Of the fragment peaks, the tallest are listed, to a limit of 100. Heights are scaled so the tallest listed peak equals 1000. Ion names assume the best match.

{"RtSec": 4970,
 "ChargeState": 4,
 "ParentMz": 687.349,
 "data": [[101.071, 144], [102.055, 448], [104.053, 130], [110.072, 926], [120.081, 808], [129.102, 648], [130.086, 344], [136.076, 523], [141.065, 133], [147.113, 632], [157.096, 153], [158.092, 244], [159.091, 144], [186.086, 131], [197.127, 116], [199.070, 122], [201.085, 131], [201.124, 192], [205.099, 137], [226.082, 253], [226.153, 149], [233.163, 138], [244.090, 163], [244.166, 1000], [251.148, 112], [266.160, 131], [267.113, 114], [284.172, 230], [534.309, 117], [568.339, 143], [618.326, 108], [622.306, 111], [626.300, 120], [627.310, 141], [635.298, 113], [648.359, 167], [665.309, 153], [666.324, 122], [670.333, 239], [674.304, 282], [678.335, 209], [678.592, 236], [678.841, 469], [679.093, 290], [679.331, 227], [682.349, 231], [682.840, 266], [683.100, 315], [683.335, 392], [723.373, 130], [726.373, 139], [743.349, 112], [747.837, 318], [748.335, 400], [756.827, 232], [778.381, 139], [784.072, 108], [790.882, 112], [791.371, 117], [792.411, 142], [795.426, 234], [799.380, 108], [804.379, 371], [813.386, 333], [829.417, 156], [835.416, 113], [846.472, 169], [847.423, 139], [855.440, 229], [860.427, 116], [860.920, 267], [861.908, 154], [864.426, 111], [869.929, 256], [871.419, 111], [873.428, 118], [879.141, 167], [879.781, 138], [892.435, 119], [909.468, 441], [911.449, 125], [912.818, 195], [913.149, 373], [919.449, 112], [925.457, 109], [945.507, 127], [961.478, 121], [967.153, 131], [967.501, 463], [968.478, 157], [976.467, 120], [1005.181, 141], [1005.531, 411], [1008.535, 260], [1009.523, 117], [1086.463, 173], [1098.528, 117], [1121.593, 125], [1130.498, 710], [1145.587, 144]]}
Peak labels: 147.11 (y1 +K); 284.17 (y2 +H); 534.31 (y4 +HI); 648.36 (y5 +N); 795.43 (y6 +F); 909.47 (y7 +N); 1008.54 (y8 +V); 244.09 (b2 +EN); 756.83 (b12++); 813.39 (b13++ +L); 869.93 (b14++ +L); 919.45 (b15++ +V); 976.47 (b16++ +N); 129.10 (y1-H2O); 130.09 (y1-NH3); 266.16 (y2-H2O); 892.44 (y7-NH3); 226.08 (b2-H2O); 674.30 (b11-H2O++); 747.84 (b12-H2O++); 748.34 (b12-NH3++); 804.38 (b13-H2O++); 860.92 (b14-H2O++); 1098.53 (b18-NH3++); 102.06 (a1); 682.84 (parent-H2O++++); 683.10 (parent-NH3++++); 101.07 (immonium Q); 110.07 (immonium H); 120.08 (immonium F)
Matches:
* ENEEELERHAQFLLVNFNHIHK - 0.90
Mods: none
Monoisotopic mass: 2745.3623 Da
Backbone bonds with an ion: 10 of 21
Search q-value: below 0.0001
Organism: Mus musculus
Stretches of unproven order: E1-N2, E3-F12, H19-I20

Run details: Species of origin: Mus musculus. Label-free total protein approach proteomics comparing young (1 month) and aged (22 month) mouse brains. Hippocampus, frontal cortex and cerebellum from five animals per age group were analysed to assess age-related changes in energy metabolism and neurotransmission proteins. Experimental condition: strain: C57BL/10J; extract: SDS lysate, MED FASP LysC and trypsin digest. Digestion was done with trypsin. The fragmentation method was HCD, and the measurements were made on Q Exactive HF.